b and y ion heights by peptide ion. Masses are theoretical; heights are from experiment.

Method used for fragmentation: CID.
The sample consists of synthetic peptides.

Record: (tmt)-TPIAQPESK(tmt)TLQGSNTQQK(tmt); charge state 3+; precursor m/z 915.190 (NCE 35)
<peaks>
331.218 : 130 b(1)+
376.276 : 60 y(1)+
504.334 : 50 y(2)+
541.355 : 60 b(3)+
612.392 : 80 b(4)+
632.393 : 40 y(3)+
705.922 : 50 b(9)++
733.441 : 60 y(4)+
740.450 : 170 b(5)+
756.445 : 60 b(10)++
812.987 : 130 b(11)++
837.503 : 10 b(6)+
845.996 : 30 y(11)++
847.484 : 60 y(5)+
877.017 : 200 b(12)++
889.512 : 210 y(12)++
905.527 : 20 b(13)++
934.516 : 50 y(6)+
949.043 : 20 b(14)++
954.034 : 10 y(13)++
966.546 : 60 b(7)+
991.537 : 200 y(7)+
1002.560 : 599 y(14)++
1006.065 : 60 b(15)++
1053.578 : 10 b(8)+
1056.589 : 30 b(16)++
1066.589 : 90 y(15)++
1102.108 : 110 y(16)++
1119.596 : 90 y(8)+
1120.618 : 100 b(17)++
1158.650 : 30 y(17)++
1184.647 : 80 b(18)++
1207.176 : 999 y(18)++
1232.680 : 60 y(9)+
1333.727 : 60 y(10)+
</peaks>

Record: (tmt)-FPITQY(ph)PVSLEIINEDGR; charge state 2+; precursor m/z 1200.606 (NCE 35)
<peaks>
377.239 : 260 b(1)+
474.291 : 50 b(2)+
476.210 : 40 y(4)+
529.777 : 50 y(9)++
573.293 : 60 y(10)++
587.375 : 300 b(3)+
590.253 : 150 y(5)+
688.423 : 90 b(4)+
703.337 : 160 y(6)+
816.482 : 350 b(5)+
856.898 : 30 y(14)++
907.422 : 40 y(15)++
945.464 : 120 y(8)+
963.964 : 120 y(16)++
1012.490 : 330 y(17)++
1058.548 : 140 y(9)+
1059.511 : 290 b(6)+
1145.580 : 320 y(10)+
1156.564 : 999 b(7)+
1244.648 : 50 y(11)+
1255.633 : 90 b(8)+
1341.701 : 519 y(12)+
1342.665 : 250 b(9)+
1455.749 : 40 b(10)+
1584.791 : 280 b(11)+
1697.875 : 150 b(12)+
1712.789 : 30 y(14)+
1810.959 : 110 b(13)+
1813.837 : 230 y(15)+
1925.002 : 20 b(14)+
1926.921 : 120 y(16)+
</peaks>

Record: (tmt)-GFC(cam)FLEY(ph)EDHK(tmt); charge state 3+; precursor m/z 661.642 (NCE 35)
<peaks>
257.171 : 120 y(2)++
287.192 : 20 b(1)+
314.684 : 100 y(3)++
376.276 : 729 y(1)+
379.206 : 30 y(4)++
434.260 : 50 b(2)+
500.721 : 230 y(5)++
513.335 : 220 y(2)+
565.242 : 80 y(6)++
594.291 : 150 b(3)+
621.784 : 290 y(7)++
628.362 : 999 y(3)+
695.318 : 40 y(8)++
741.359 : 280 b(4)+
757.404 : 80 y(4)+
775.333 : 40 y(9)++
804.326 : 260 b(10)++
848.868 : 50 y(10)++
854.443 : 270 b(5)+
983.486 : 310 b(6)+
1000.434 : 60 y(5)+
1129.476 : 20 y(6)+
1226.516 : 30 b(7)+
1355.558 : 30 b(8)+
1470.585 : 90 b(9)+
</peaks>

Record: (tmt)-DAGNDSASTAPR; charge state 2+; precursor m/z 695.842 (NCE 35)
<peaks>
272.172 : 90 y(2)+
343.209 : 40 y(3)+
345.197 : 360 b(1)+
416.234 : 70 b(2)+
444.257 : 110 y(4)+
459.717 : 20 y(9)++
473.256 : 80 b(3)+
488.228 : 20 y(10)++
523.747 : 20 y(11)++
531.289 : 90 y(5)+
587.299 : 210 b(4)+
602.326 : 60 y(6)+
689.358 : 999 y(7)+
702.326 : 450 b(5)+
789.358 : 100 b(6)+
804.385 : 60 y(8)+
860.395 : 110 b(7)+
918.428 : 70 y(9)+
947.427 : 100 b(8)+
975.449 : 160 y(10)+
1046.486 : 370 y(11)+
1048.474 : 90 b(9)+
1119.512 : 280 b(10)+
1216.564 : 60 b(11)+
</peaks>

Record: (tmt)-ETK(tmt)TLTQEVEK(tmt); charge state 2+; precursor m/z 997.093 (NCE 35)
<peaks>
359.213 : 110 b(1)+
376.276 : 410 y(1)+
460.260 : 20 b(2)+
505.318 : 240 y(2)+
516.329 : 10 b(5)++
566.853 : 40 b(6)++
604.387 : 290 y(3)+
630.882 : 20 b(7)++
695.403 : 140 b(8)++
733.429 : 220 y(4)+
744.937 : 90 b(9)++
767.466 : 110 y(9)++
809.459 : 160 b(10)++
817.518 : 999 b(3)+
817.990 : 370 y(10)++
861.488 : 180 y(5)+
918.566 : 939 b(4)+
962.536 : 240 y(6)+
1031.650 : 140 b(5)+
1075.620 : 230 y(7)+
1132.698 : 130 b(6)+
1176.667 : 250 y(8)+
1260.756 : 230 b(7)+
1389.799 : 330 b(8)+
1488.867 : 220 b(9)+
1533.925 : 60 y(9)+
1617.910 : 350 b(10)+
1634.973 : 120 y(10)+
</peaks>

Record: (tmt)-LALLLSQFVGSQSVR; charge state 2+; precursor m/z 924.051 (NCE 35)
<peaks>
343.254 : 290 b(1)+
361.219 : 40 y(3)+
414.291 : 480 b(2)+
489.278 : 40 y(4)+
527.375 : 729 b(3)+
576.310 : 110 y(5)+
633.331 : 470 y(6)+
640.460 : 869 b(4)+
717.409 : 20 y(13)++
732.400 : 240 y(7)+
752.928 : 50 y(14)++
753.544 : 649 b(5)+
840.576 : 240 b(6)+
879.468 : 360 y(8)+
968.634 : 190 b(7)+
1007.527 : 270 y(9)+
1094.559 : 999 y(10)+
1115.703 : 270 b(8)+
1207.643 : 819 y(11)+
1214.771 : 330 b(9)+
1271.792 : 110 b(10)+
1320.727 : 559 y(12)+
1358.824 : 60 b(11)+
1433.811 : 350 y(13)+
1486.883 : 60 b(12)+
1504.848 : 460 y(14)+
1573.915 : 20 b(13)+
1672.984 : 40 b(14)+
</peaks>

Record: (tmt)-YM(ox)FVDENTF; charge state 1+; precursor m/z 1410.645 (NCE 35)
<peaks>
393.234 : 31 b(1)+
540.269 : 92 b(2)+
687.337 : 154 b(3)+
786.406 : 307 b(4)+
901.433 : 999 b(5)+
1018.419 : 31 y(8)+
1030.475 : 492 b(6)+
1144.518 : 538 b(7)+
1245.566 : 522 b(8)+
</peaks>

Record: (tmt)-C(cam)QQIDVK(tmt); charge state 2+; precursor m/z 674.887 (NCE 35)
<peaks>
376.276 : 220 y(1)+
390.201 : 90 b(1)+
416.260 : 10 y(5)++
475.344 : 969 y(2)+
518.259 : 100 b(2)+
590.371 : 170 y(3)+
646.318 : 200 b(3)+
703.455 : 90 y(4)+
759.402 : 130 b(4)+
831.514 : 100 y(5)+
874.429 : 999 b(5)+
959.572 : 70 y(6)+
973.497 : 110 b(6)+
</peaks>

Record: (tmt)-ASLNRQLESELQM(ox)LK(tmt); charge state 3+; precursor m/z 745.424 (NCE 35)
<peaks>
376.276 : 500 y(1)+
489.360 : 500 y(2)+
571.330 : 749 b(8)++
679.367 : 749 b(10)++
735.909 : 250 b(11)++
799.939 : 999 b(12)++
873.456 : 500 b(13)++
929.998 : 500 b(14)++
1006.580 : 749 y(6)+
</peaks>

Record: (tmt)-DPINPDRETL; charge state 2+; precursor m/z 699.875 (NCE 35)
<peaks>
345.197 : 619 b(1)+
442.250 : 20 b(2)+
518.293 : 430 y(4)+
519.282 : 180 b(7)++
527.780 : 40 y(9)++
555.334 : 80 b(3)+
583.804 : 110 b(8)++
633.320 : 10 y(5)+
634.328 : 110 b(9)++
669.377 : 290 b(4)+
730.373 : 140 y(6)+
766.430 : 10 b(5)+
844.416 : 60 y(7)+
881.457 : 380 b(6)+
957.500 : 10 y(8)+
1037.558 : 30 b(7)+
1054.553 : 999 y(9)+
</peaks>

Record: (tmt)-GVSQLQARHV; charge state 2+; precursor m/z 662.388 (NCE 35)
<peaks>
255.145 : 78 y(2)+
287.192 : 78 b(1)+
386.260 : 98 b(2)+
411.246 : 39 y(3)+
473.292 : 59 b(3)+
482.283 : 59 y(4)+
535.319 : 999 b(8)++
601.351 : 118 b(4)+
603.849 : 431 b(9)++
610.342 : 78 y(5)+
714.435 : 98 b(5)+
723.426 : 59 y(6)+
842.493 : 118 b(6)+
851.485 : 39 y(7)+
913.530 : 98 b(7)+
938.517 : 176 y(8)+
1037.585 : 39 y(9)+
1069.632 : 98 b(8)+
</peaks>

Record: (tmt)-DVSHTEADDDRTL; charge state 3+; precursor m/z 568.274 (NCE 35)
<peaks>
233.150 : 22 y(2)+
334.682 : 318 b(4)++
345.197 : 209 b(1)+
367.669 : 22 y(6)++
385.206 : 724 b(5)++
389.251 : 318 y(3)+
444.266 : 99 b(2)+
449.727 : 439 b(6)++
467.709 : 22 y(8)++
485.246 : 461 b(7)++
504.278 : 999 y(4)+
518.233 : 241 y(9)++
531.298 : 714 b(3)+
542.759 : 395 b(8)++
586.763 : 55 y(10)++
600.273 : 856 b(9)++
619.305 : 362 y(5)+
630.279 : 11 y(11)++
657.786 : 220 b(10)++
668.357 : 384 b(4)+
679.813 : 66 y(12)++
734.332 : 450 y(6)+
735.837 : 209 b(11)++
769.404 : 55 b(5)+
786.360 : 33 b(12)++
805.369 : 933 y(7)+
934.411 : 406 y(8)+
1035.459 : 241 y(9)+
</peaks>

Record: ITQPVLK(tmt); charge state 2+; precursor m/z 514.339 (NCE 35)
<peaks>
215.139 : 20 b(2)+
343.198 : 180 b(3)+
376.276 : 330 y(1)+
407.273 : 310 y(5)++
440.250 : 30 b(4)+
457.797 : 50 y(6)++
489.360 : 140 y(2)+
539.319 : 70 b(5)+
588.428 : 20 y(3)+
652.403 : 140 b(6)+
685.481 : 999 y(4)+
813.540 : 30 y(5)+
</peaks>